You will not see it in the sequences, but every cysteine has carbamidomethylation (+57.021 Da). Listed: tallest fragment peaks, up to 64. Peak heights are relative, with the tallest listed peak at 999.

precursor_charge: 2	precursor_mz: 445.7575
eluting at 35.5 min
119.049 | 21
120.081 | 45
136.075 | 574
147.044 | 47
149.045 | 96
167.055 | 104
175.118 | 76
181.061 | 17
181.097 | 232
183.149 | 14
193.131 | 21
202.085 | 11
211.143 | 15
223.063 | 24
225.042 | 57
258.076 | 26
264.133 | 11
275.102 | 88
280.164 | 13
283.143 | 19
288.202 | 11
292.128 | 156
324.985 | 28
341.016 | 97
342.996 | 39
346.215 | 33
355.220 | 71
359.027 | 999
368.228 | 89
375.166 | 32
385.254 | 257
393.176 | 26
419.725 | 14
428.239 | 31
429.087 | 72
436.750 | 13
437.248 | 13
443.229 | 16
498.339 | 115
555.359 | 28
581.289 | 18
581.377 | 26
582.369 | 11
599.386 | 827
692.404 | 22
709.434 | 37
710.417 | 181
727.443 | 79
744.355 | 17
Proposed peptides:
* YQTLPLR [confident]
Mods: none
Calculated mass: 889.5022 Da
Error: -1.9 ppm
Intensity explained: 56%
Backbone bonds with an ion: 6 of 6
Observed mass: 889.500 Da
Order not shown by the fragments: none
Ions assigned: 175.12 is y1; 288.20 is y2; 385.25 is y3; 498.34 is y4; 599.39 is y5; 727.44 is y6; 292.13 is b2; 393.18 is b3; 368.23 is y3-17; 581.38 is y5-18; 709.43 is y6-18; 710.42 is y6-17; 355.22 is y6-18(2+); 275.10 is b2-17; 375.17 is b3-18; 264.13 is a2; 436.75 is prec-18(2+); 437.25 is prec-17(2+); 183.15 is int. LP-28; 211.14 is int. LP; 136.08 is imm Y

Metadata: The material is from Homo sapiens. Ion dissociation was performed by HCD.